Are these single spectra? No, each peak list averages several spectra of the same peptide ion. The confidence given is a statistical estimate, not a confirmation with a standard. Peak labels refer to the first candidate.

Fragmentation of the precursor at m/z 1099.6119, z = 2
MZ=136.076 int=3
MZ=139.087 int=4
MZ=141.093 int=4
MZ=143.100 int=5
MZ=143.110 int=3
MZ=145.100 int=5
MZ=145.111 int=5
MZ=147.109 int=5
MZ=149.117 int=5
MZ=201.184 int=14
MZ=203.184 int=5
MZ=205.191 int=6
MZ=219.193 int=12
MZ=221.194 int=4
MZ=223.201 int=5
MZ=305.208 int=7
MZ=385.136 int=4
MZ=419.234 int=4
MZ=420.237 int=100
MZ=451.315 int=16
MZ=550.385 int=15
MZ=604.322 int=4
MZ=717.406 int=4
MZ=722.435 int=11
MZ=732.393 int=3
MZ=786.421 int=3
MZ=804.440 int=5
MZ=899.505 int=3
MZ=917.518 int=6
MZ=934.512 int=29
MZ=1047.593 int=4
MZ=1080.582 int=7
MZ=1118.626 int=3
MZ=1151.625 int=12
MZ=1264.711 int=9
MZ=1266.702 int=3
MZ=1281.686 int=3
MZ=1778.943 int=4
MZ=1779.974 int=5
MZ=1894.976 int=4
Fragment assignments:
ion	m/z
y1	451.315
y2	550.385
y4	722.435
y6	934.512
y7	1047.593
y8	1118.626
y9	1281.686
b1	420.237
b3	604.322
b4	717.406
b5	804.440
b6	917.518
b7	1080.582
b8	1151.625
b9	1264.711
y11-H2O²⁺	732.393
b5-H2O	786.421
b6-H2O	899.505
internal PDGD	385.136
imm(Y)	136.076
whole tag	305.208
Best hit: (itraq8)-DPSLSLYAIPDGDVK(itraq8) (prob. 99%)
Modified residues: an iTRAQ 8-plex tag on the N-terminus and an iTRAQ 8-plex tag on K15
Chemical formula: C85[13C]14H160N22[15N]2O31
Explained intensity: 71%
Protein: Catalase HPII (katE, P21179)
Protein positions: 585-599
Organism: Escherichia coli

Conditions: Sample species: Escherichia coli. Fragmentation method: HCD.